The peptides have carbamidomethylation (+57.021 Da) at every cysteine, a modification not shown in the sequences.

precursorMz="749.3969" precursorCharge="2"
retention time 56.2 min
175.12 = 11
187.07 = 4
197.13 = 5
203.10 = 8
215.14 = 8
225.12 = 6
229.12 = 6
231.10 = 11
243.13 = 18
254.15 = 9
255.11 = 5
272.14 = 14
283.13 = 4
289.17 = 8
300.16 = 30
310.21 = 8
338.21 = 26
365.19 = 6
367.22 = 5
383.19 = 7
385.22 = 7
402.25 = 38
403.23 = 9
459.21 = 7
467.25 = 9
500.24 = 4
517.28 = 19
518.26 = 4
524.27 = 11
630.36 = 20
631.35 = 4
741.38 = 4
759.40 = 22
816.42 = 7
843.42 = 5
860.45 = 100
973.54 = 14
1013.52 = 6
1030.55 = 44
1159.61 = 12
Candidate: (pyro)-QLLEGITELDLDR, 99%
Chemical formula: C65H108N16O24
Intensity explained: 28%
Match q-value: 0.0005
Species: Oryctolagus cuniculus
Fragment annotation: 175.12 y1; 197.13 a2; 225.12 b2; 300.16 int(LEG); 310.21 a3; 338.21 b3; 385.22 y3-H2O; 403.23 y3; 459.21 int(TELD); 467.25 b4; 500.24 y4-H2O; 518.26 y4; 524.27 b5; 631.35 y5; 843.42 y7-H2O; 1013.52 y9-H2O

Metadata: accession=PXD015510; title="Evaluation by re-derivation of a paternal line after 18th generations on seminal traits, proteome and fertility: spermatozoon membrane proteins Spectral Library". The sample is from Oryctolagus cuniculus cuniculus. Protease for the digest: trypsin. The mass spectrometer used for acquisition was TripleTOF 5600.